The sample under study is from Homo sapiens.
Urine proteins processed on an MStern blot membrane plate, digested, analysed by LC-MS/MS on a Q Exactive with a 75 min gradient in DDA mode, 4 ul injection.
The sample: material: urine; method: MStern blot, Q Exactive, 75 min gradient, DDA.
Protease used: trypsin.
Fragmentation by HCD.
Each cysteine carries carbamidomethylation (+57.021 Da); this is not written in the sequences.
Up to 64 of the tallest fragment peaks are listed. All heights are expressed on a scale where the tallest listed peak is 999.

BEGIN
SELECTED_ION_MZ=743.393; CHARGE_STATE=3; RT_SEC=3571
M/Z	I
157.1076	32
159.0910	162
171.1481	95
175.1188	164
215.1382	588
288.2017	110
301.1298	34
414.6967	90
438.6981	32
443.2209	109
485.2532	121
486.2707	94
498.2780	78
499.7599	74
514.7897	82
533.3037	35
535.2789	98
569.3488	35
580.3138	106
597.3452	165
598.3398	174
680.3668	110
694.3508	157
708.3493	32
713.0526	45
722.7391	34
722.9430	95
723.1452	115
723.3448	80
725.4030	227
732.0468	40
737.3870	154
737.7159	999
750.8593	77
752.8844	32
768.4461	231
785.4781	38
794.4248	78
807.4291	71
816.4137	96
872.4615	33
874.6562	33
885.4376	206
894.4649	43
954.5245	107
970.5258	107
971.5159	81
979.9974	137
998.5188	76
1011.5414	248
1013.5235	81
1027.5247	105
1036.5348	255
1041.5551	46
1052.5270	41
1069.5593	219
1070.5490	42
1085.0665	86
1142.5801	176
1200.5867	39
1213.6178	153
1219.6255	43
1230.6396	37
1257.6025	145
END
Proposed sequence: RLGNGVQCLAMGWGLLGRNR 0.99
Calculated monoisotopic mass: 2227.1579 Da; Matched intensity: 71%; Bond coverage: 15 of 19; Protein: Neutrophil elastase (ELANE, P08246); Location: 144-163; Protein's organism: Homo sapiens; Order not shown by the fragments: G3-N4, L15-R18
Fragment ions:
- y1-H2O, 157.11
- immonium W, 159.09
- y1, 175.12
- internal GWG, 301.13
- b8++, 443.22
- y4-NH3, 485.25
- y8++, 486.27
- b5, 498.28
- b9++, 499.76
- y9++, 514.79
- b10++, 535.28
- a6, 569.35
- y10++, 580.31
- b6, 597.35
- y5-NH3, 598.34
- b7, 725.40
- precursor-H2O+++, 737.39
- precursor-NH3+++, 737.72
- b14++, 750.86
- y7-NH3, 768.45
- y7, 785.48
- y14++, 816.41
- b8, 885.44
- y16++, 894.46
- y8-NH3, 954.52
- b18++, 970.53
- y18++, 980.00
- b9, 998.52
- y9-NH3, 1011.54
- b19++, 1027.52
- y19++, 1036.53
- a10, 1041.56
- b10-NH3, 1052.53
- b10, 1069.56
- y10-NH3, 1142.58
- b11, 1200.59
- y11-NH3, 1213.62
- y11, 1230.64
- b12, 1257.60